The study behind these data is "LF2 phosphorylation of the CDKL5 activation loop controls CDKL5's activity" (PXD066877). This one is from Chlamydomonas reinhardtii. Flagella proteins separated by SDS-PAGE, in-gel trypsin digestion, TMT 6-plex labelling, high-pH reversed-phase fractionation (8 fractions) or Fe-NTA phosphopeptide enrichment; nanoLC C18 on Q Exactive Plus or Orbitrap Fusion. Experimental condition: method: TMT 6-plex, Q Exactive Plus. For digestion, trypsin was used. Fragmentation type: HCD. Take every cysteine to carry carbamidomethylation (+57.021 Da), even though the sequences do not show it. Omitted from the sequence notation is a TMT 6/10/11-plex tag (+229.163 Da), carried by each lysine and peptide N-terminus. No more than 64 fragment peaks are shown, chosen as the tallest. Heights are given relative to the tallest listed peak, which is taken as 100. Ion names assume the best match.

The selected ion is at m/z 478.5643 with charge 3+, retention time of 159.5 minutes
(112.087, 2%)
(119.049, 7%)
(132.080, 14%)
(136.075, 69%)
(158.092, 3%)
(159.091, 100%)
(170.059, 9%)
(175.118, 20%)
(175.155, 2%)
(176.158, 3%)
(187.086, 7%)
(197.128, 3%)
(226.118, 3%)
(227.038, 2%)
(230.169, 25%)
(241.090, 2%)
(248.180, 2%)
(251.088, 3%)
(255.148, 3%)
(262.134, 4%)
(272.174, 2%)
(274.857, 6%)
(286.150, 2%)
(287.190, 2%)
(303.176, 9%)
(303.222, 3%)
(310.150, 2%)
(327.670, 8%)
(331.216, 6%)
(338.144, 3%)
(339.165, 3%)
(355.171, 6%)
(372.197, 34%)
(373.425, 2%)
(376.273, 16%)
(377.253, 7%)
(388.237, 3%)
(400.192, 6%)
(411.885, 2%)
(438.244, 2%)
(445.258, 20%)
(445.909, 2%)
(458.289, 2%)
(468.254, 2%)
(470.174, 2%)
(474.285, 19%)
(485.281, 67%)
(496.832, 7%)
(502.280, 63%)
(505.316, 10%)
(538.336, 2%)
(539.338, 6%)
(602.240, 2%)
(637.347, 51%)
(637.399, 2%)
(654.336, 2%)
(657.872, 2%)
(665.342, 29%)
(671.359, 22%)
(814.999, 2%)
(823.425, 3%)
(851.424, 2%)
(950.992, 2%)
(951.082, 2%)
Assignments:
112.087 → immonium R-NH3
136.075 → immonium Y
158.092 → y1-NH3
159.091 → immonium W
175.118 → y1
230.169 → cleaved tag
286.150 → y2-NH3
303.176 → y2
303.222 → a1
331.216 → b1
372.197 → y3-H3PO4
388.237 → b2
445.258 → b3
470.174 → y3
474.285 → a4
485.281 → y4-H3PO4
502.280 → b4
637.347 → a5
665.342 → b5
671.359 → y5-H3PO4
823.425 → a6
851.424 → b6
Matches: {"TGGGYWIS(ph)QR": "99%"}
Modifications: phosphorylation on S8 | Monoisotopic mass: 1432.6703 Da | Intensity explained: 76% | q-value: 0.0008 | Measured neutral mass: 1432.671 Da | Order not shown by the fragments: none